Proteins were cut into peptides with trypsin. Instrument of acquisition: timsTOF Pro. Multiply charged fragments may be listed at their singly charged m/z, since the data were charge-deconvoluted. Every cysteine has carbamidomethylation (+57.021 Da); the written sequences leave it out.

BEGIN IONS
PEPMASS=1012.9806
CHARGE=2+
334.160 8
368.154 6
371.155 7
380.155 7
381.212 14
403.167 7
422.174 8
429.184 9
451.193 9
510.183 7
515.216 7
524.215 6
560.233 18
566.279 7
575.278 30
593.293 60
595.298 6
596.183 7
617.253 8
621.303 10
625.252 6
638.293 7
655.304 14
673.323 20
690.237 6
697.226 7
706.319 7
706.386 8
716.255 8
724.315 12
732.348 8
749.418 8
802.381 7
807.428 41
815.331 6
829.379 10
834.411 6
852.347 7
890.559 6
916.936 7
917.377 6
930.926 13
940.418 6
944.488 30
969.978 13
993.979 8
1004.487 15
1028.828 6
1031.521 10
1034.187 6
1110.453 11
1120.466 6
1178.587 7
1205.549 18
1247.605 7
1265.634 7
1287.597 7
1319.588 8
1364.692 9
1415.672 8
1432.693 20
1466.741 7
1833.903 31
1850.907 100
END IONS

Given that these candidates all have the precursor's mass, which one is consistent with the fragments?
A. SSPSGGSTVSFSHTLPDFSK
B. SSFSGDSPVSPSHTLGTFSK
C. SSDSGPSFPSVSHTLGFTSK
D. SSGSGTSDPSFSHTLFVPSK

Answer: A
b and y ion matches: 13 for A, 2 for B, 1 for C and 1 for D.

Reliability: confident, 99%
Identified fragments: 1850.907 (y18); 593.293 (y5); 807.428 (y7); 944.488 (y8); 575.278 (y5-H2O); 1432.693 (b15); 560.233 (b7); 1004.487 (precursor-NH3^2); 381.212 (y3); 930.926 (b19-H2O^2); 829.379 (b10-H2O); 1031.521 (y9); 1364.692 (y12); 706.386 (y6); 1319.588 (b14); 1247.605 (y11-H2O); 1265.634 (y11); 916.936 (y18-H2O^2); 1178.587 (y10)